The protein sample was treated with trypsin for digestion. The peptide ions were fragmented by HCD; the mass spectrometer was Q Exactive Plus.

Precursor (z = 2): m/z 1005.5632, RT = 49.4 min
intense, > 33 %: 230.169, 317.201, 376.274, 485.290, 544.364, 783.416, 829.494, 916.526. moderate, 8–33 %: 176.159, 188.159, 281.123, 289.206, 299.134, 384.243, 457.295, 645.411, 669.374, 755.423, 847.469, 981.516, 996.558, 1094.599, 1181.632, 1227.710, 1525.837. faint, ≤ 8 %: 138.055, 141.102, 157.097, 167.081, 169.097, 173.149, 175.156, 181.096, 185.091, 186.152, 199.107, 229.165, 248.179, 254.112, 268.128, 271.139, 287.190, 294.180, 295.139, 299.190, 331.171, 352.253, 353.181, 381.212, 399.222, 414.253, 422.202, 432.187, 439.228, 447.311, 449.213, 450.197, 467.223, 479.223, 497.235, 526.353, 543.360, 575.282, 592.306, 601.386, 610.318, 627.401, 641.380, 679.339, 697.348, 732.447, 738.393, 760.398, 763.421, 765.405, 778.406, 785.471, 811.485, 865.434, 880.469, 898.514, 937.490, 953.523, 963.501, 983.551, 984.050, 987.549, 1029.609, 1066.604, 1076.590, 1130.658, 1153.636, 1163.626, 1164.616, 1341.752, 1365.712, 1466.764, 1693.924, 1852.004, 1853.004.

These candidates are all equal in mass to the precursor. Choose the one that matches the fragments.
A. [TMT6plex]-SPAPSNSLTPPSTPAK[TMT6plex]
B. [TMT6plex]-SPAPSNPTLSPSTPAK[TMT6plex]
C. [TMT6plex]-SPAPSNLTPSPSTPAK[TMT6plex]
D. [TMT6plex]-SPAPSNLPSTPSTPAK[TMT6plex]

B.

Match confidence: near certain, 99%
Peak labels:
internal-PA-28 141.102
internal-PS-28 157.097
internal-PS-18 167.081
internal-PA 169.097
internal-PT-18 181.096
internal-PS 185.091
internal-PT 199.107
tag ion 230.169
internal-PSN-18 281.123
a(1) 289.206
internal-PSN 299.134
b(1) 317.201
internal-PAPS 353.181
y(1) 376.274
internal-PTLS 399.222
b(2) 414.253
y(2) 447.311
a(3) 457.295
internal-PAPSN 467.223
b(3) 485.290
internal-PSNPT 497.235
y(3)-18 526.353
y(3) 544.364
internal-PSNPTL 610.318
y(4)-18 627.401
a(5) 641.380
y(4) 645.411
b(5) 669.374
y(5) 732.447
a(6) 755.423
y(13)^2+ 763.421
b(6)-18 765.405
b(6) 783.416
y(6)-18 811.485
y(6) 829.494
y(15)^2+ 847.469
b(7) 880.469
y(7)-18 898.514
y(7) 916.526
a(8) 953.523
b(8)-18 963.501
b(8) 981.516
precursor-18^2+ 996.558
y(8) 1029.609
a(9) 1066.604
b(9)-18 1076.590
b(9) 1094.599
y(9) 1130.658
a(10) 1153.636
b(10)-18 1163.626
b(10) 1181.632
y(10) 1227.710
y(11) 1341.752
b(12) 1365.712
b(13) 1466.764
y(13) 1525.837
y(15) 1693.924